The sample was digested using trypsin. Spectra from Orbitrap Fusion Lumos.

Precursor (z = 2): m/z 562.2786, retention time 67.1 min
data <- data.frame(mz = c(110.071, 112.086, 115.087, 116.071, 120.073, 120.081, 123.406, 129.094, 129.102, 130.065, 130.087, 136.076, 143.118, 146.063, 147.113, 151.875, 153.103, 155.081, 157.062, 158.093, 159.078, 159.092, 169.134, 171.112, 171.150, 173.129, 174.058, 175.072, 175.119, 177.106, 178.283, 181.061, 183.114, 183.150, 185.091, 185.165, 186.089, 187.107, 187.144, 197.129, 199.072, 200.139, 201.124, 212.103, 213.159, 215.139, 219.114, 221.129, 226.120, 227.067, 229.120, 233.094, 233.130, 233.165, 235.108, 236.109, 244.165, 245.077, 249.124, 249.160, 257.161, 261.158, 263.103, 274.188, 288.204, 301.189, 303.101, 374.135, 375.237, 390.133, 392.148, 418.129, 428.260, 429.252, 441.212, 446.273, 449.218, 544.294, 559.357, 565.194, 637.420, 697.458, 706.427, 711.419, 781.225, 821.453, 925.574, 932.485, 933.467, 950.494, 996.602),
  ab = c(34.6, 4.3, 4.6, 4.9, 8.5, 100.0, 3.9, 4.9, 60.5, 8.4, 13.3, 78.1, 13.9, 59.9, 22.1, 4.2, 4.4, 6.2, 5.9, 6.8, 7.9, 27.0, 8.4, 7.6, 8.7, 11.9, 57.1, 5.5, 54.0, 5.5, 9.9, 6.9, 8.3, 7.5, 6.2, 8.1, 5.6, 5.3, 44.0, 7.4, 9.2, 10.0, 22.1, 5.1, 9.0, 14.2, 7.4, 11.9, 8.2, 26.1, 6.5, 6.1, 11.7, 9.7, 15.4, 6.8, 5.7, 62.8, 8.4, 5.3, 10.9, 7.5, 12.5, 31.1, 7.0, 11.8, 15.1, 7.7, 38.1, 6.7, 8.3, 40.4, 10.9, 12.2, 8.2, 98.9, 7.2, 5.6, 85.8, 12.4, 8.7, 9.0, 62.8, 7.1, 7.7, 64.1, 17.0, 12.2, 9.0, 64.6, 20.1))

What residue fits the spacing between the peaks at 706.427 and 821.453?
Spacing 115.026 -> aspartate (D), residue mass 115.027.

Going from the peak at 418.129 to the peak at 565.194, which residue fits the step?
The spacing of 147.065 matches phenylalanine (F), whose residue mass is 147.068.

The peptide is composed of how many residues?
9 residues long.

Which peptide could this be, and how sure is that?
[+42.0106]-MEDFLATVR
Probability correct: 99%

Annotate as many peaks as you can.
112.09 R-NH3 immonium | 120.08 F immonium | 146.06 a1 | 158.09 y1-NH3 | 173.13 int. TV-CO | 174.06 b1 | 175.12 y1 | 183.11 int. TV-H2O | 201.12 int. TV | 227.07 int. ED-H2O | 233.17 int. FL-CO | 235.11 int. DF-CO | 245.08 int. ED | 257.16 y2-NH3 | 261.16 int. FL | 263.10 int. DF | 274.19 y2 | 303.10 b2 | 374.14 int. EDF-H2O | 375.24 y3 | 390.13 a3 | 392.15 int. EDF | 418.13 b3 | 428.26 y4-H2O | 446.27 y4 | 559.36 y5 | 565.19 b4 | 706.43 y6 | 821.45 y7 | 932.49 y8-H2O | 933.47 y8-NH3 | 950.49 y8

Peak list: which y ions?
y1, y2, y3, y4, y5, y6, y7 and y8.

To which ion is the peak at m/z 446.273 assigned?
The ion observed at m/z 446.273 is y4. It represents the last 4 residues (ATVR), charge 1+.

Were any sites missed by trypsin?
Missed cleavages: none.

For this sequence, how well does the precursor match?
Calculated m/z 562.2762 implies an error of +4.2 ppm.